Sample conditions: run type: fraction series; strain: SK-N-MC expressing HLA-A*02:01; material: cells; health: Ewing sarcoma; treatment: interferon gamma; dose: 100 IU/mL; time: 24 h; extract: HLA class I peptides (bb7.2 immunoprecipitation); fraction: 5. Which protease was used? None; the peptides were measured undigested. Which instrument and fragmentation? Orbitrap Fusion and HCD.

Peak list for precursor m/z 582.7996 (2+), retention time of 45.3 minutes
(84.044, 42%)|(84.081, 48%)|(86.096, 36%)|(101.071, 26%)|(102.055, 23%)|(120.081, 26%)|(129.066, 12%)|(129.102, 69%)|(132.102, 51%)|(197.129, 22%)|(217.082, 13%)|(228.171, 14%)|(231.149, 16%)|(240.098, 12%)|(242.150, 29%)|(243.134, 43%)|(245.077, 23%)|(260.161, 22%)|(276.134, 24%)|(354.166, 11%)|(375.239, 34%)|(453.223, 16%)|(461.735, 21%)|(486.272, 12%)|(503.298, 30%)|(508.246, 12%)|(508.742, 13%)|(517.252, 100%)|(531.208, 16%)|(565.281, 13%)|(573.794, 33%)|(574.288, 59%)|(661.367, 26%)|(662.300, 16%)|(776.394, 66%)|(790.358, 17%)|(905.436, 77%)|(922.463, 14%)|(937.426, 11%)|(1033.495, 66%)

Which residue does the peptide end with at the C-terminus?
Leucine or isoleucine, L/I.

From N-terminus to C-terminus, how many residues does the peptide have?
10 residues long.

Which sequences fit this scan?
1. KVFQGTDEQL (0.99)

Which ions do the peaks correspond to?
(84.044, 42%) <immonium E-H2O>|(84.081, 48%) <immonium K-NH3>|(86.096, 36%) <immonium L/I>|(101.071, 26%) <immonium Q>|(102.055, 23%) <immonium E>|(120.081, 26%) <immonium F>|(129.066, 12%) <?>|(129.102, 69%) <?>|(132.102, 51%) <y1>|(197.129, 22%) <?>|(217.082, 13%) <int TD>|(228.171, 14%) <b2>|(231.149, 16%) <?>|(240.098, 12%) <?>|(242.150, 29%) <y2-H2O>|(243.134, 43%) <y2-NH3>|(245.077, 23%) <int DE>|(260.161, 22%) <y2>|(276.134, 24%) <int FQ>|(354.166, 11%) <?>|(375.239, 34%) <b3>|(453.223, 16%) <b8++>|(461.735, 21%) <?>|(486.272, 12%) <b4-NH3>|(503.298, 30%) <b4>|(508.246, 12%) <b9-H2O++>|(508.742, 13%) <b9-NH3++>|(517.252, 100%) <b9++>|(531.208, 16%) <?>|(565.281, 13%) <?>|(573.794, 33%) <parent-H2O++>|(574.288, 59%) <parent-NH3++>|(661.367, 26%) <b6>|(662.300, 16%) <y6>|(776.394, 66%) <b7>|(790.358, 17%) <y7>|(905.436, 77%) <b8>|(922.463, 14%) <?>|(937.426, 11%) <y8>|(1033.495, 66%) <b9>

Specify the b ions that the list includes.
b2, b3, b4, b6, b7, b8 and b9.